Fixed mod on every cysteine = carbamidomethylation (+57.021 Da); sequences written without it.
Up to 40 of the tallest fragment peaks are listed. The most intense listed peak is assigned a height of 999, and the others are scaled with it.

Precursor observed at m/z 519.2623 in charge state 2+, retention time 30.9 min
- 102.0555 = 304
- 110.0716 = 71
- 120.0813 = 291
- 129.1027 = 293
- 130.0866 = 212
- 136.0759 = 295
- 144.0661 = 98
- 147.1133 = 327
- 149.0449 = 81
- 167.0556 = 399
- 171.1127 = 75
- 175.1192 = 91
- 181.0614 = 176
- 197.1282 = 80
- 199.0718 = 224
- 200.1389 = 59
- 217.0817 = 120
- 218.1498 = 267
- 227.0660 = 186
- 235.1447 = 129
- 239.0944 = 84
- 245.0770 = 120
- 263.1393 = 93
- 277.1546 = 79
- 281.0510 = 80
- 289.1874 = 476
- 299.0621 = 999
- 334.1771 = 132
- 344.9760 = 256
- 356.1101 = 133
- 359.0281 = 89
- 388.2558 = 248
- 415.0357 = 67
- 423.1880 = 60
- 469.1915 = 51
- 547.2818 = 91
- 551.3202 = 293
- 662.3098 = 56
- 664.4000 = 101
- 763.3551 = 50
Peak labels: y1 at 147.1133, y2 at 218.1498, y3 at 289.1874, y4 at 388.2558, y5 at 551.3202, y6 at 664.4000, b2 at 245.0770, y1-H2O at 129.1027, y1-NH3 at 130.0866, y2-H2O at 200.1389, b2-H2O at 227.0660, b3-H2O at 356.1101, b4-H2O at 469.1915, a1 at 102.0555, a2 at 217.0817, internal-VA at 171.1127, internal-YV-CO at 235.1447, internal-YV at 263.1393, internal-LY at 277.1546, internal-YVA at 334.1771, Imm-Y at 136.0759
Hits:
  EDELYVAAK: 99%
Modifications: none
Formula: C46H72N10O17
Theoretical neutral mass: 1036.5077 Da
Precursor error: +2.3 ppm
Explained intensity: 54%
Measured neutral mass: 1036.510 Da

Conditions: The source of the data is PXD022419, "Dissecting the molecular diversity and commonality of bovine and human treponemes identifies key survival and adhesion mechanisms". Recorded for this sample: organism: Treponema pedis; material: cell pellet. Protease for the digest: trypsin. Note that the instrument was Q Exactive.